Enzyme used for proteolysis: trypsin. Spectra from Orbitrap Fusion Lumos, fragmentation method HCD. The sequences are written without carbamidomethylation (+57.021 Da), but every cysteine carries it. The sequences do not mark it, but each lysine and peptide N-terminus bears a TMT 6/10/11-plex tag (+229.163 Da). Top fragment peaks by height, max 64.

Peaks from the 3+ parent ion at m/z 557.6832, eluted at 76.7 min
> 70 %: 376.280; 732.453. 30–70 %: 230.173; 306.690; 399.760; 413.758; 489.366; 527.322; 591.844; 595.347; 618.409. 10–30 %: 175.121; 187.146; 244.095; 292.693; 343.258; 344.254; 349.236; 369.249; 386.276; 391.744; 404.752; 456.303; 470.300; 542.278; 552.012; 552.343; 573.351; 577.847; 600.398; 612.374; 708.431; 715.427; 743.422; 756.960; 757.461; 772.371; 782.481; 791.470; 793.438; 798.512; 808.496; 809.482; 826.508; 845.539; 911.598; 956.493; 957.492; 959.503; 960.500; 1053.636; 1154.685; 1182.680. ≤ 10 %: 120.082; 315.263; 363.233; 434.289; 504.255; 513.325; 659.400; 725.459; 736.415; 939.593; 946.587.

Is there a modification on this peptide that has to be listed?
No.

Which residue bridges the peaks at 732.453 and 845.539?
The spacing comes out at 113.086. That corresponds to leucine or isoleucine (L/I), residue mass 113.084.

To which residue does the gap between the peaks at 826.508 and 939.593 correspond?
That is a gap of 113.085, so it matches leucine or isoleucine (L/I) (residue mass 113.084).

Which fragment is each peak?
[(376.280, "y1 +K"), (489.366, "y2 +I"), (618.409, "y3 +E"), (732.453, "y4 +N"), (845.539, "y5 +I"), (946.587, "y6 +T"), (386.276, "b1 +R"), (612.374, "b3 +PE"), (306.690, "b3++"), (725.459, "b4 +I"), (363.233, "b4++"), (826.508, "b5 +T"), (413.758, "b5++"), (939.593, "b6 +I"), (470.300, "b6++"), (1053.636, "b7 +N"), (527.322, "b7++"), (1182.680, "b8 +E"), (591.844, "b8++"), (600.398, "y3-H2O"), (715.427, "y4-NH3"), (595.347, "b3-NH3"), (708.431, "b4-NH3"), (808.496, "b5-H2O"), (809.482, "b5-NH3"), (404.752, "b5-H2O++"), (798.512, "a5"), (911.598, "a6"), (1154.685, "a8"), (552.012, "p-NH3+++"), (244.095, "int. NE"), (230.173, "whole tag"), (552.343, "p-NH3+++ M+1")]

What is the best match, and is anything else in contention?
1. RPEITINEIK - 0.99